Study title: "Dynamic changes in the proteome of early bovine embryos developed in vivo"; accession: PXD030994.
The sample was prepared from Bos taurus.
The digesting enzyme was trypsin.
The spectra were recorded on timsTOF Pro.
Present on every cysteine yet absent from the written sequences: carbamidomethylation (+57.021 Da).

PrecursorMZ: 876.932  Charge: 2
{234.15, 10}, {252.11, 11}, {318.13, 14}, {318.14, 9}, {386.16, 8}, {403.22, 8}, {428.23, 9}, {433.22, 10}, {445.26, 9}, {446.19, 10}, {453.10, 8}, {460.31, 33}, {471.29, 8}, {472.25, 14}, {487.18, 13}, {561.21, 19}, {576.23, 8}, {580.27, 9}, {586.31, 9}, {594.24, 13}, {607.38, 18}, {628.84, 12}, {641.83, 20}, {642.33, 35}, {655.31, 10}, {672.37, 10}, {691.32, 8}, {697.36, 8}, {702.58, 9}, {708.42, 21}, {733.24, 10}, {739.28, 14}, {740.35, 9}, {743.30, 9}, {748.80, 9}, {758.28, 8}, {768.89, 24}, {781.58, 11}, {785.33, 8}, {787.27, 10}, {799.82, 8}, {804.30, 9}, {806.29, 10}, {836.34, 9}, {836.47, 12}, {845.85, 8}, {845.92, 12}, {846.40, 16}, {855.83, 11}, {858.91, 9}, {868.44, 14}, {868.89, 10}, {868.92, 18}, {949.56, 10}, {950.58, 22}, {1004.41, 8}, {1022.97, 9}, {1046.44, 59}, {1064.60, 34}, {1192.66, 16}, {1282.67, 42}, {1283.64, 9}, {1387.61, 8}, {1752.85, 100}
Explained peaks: 234.15 [y2]; 460.31 [y4]; 607.38 [y5]; 708.42 [y6]; 949.56 [y8]; 1064.60 [y9]; 1192.66 [y10]; 768.89 [y13²⁺]; 318.13 [b3]; 561.21 [b5]; 804.30 [b7]; 787.27 [b7-NH3]; 868.44 [precursor-NH3²⁺]; 487.18 [NEQD internal]
Call: TDTNEQDLQTFLLSK 99%
Mods: none
Formula: C75H121N19O29
Matched intensity: 26%
Bonds covered: 9 of 14
Order not fixed by the main ion series: T1-D2, N4-E5, L8-Q9, S14-K15